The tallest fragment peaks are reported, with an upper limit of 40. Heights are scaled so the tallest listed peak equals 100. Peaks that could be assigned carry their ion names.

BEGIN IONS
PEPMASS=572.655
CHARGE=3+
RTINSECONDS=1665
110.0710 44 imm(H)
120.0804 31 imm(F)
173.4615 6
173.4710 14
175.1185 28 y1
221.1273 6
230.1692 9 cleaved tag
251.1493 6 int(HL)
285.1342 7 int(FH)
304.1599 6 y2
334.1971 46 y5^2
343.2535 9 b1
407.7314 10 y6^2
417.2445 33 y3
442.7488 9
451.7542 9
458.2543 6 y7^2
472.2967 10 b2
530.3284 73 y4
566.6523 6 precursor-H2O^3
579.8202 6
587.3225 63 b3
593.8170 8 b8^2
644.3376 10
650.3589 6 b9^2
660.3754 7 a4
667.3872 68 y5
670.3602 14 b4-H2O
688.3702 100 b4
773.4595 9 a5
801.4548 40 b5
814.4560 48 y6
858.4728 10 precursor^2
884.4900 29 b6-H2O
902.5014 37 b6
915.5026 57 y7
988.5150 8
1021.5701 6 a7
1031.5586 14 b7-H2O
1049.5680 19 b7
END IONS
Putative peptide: [TMT6plex]-LEDTITFHLIER
Assignment confidence: 99%
Runners-up: none found
PTMs: a TMT 6/10/11-plex tag on the N-terminus | Formula: C75[13C]4H127N18[15N]O23 | Calculated mass: 1714.9457 Da | Intensity explained: 93% | Source protein: Chorismate mutase (CTHT_0034520, G0S6D4) | Location: 26-37 | Organism: Chaetomium thermophilum | Residues the ladder does not order: none

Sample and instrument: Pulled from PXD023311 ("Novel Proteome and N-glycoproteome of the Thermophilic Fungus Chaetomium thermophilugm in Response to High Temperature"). This sample is of Thermochaetoides thermophila origin. Experimental condition: strain: CGMCC 3.17990; material: mycelium; medium: CCM medium; time: 3 days growth; temperature: 30, 50 and 55 °C mixed in one TMT set; fraction: 18. Digestion was done with trypsin. Fragmentation: HCD; instrument: Q Exactive Plus.